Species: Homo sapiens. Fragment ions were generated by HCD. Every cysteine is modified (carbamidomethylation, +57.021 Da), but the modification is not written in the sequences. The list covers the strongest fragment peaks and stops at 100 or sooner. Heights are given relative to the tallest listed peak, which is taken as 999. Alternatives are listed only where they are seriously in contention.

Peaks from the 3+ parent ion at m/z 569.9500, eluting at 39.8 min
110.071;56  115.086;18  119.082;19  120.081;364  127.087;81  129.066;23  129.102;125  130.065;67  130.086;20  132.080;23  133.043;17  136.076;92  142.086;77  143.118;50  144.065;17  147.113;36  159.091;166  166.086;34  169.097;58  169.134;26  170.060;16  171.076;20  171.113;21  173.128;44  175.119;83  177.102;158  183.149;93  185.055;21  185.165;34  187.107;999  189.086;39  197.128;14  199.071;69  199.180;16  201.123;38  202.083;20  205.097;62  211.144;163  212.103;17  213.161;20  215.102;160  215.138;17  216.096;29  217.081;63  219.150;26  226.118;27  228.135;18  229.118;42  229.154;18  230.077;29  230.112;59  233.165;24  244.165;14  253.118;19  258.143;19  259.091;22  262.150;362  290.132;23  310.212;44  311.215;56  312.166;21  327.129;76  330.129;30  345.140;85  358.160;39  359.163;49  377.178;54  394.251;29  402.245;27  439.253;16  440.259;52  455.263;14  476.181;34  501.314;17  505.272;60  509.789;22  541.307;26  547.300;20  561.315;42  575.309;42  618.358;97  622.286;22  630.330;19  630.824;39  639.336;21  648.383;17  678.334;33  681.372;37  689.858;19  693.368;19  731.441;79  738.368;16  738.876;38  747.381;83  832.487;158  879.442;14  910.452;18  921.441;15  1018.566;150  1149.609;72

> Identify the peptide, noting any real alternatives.
* DVDTQMWTILKDSR (prob. 99%)

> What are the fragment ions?
175.119: y1; 262.150: y2; 377.178: y3; 505.272: y4; 618.358: y5; 731.441: y6; 832.487: y7; 1018.566: y8; 509.789: y8++; 1149.609: y9; 575.309: y9++; 639.336: y10++; 689.858: y11++; 747.381: y12++; 215.102: b2; 330.129: b3; 359.163: y3-H2O; 630.330: y10-H2O++; 630.824: y10-NH3++; 738.368: y12-H2O++; 187.107: a2; 189.086: internal DT-CO; 197.128: internal TI-H2O; 199.071: internal DT-H2O; 212.103: internal TQ-H2O; 215.138: internal TI; 217.081: internal DT; 230.112: internal TQ; 327.129: internal DTQ-H2O; 345.140: internal DTQ; 476.181: internal DTQM; 159.091: W immonium